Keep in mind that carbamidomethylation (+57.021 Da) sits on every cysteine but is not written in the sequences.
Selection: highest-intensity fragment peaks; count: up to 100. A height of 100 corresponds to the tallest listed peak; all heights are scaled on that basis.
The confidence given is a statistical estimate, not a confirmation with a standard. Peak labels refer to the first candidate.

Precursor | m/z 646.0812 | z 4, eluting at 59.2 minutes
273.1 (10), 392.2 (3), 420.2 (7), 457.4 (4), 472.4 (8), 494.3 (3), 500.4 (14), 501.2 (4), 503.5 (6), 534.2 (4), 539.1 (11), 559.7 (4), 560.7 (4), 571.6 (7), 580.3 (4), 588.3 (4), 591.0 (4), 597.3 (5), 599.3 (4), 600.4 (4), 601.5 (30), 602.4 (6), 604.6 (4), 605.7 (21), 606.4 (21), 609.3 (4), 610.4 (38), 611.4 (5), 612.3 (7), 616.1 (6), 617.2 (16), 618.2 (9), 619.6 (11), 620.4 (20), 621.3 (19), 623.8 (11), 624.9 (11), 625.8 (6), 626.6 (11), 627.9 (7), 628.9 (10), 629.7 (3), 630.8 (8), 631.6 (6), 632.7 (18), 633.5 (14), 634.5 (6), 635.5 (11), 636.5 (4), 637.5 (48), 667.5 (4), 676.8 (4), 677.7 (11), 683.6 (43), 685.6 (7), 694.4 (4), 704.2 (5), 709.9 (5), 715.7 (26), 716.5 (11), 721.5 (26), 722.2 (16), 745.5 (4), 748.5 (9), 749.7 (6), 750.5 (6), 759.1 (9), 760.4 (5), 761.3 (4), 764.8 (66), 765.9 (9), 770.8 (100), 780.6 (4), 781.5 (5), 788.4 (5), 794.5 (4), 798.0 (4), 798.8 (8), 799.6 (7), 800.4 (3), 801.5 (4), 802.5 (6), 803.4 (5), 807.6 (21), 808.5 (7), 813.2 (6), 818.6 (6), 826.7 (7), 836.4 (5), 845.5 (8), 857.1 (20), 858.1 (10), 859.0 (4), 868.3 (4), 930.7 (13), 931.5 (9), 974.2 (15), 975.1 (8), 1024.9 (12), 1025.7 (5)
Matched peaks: 503.5 is y4, 780.6 is y6 +NY, 807.6 is y13 2+, 857.1 is y14 2+ +V, 930.7 is y15 2+ +F, 974.2 is y16 2+ +S, 1024.9 is y17 2+ +T, 683.6 is y17 3+, 721.5 is y18 3+ +N, 770.8 is y19 3+ +F, 273.1 is b3 +SGQ, 420.2 is b4 +F, 534.2 is b5 +N, 722.2 is b7 +TS, 617.2 is b6-H2O or y10 2+
Sequences that fit:
#1 SGQFNTSFVDEHPELLNYSIKR | secure
Mods: none; Elemental formula: C115H173N31O37; Cleavages seen: 9 of 21; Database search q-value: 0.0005

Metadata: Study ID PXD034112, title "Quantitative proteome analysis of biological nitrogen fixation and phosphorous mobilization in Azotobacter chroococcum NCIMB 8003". Experimental condition: organism: Azotobacter chroococcum; strain: NCIMB 8003; material: cells. Digest: trypsin. Measured on Orbitrap Fusion (CID). The fragment scans are low resolution (about ±0.5 m/z).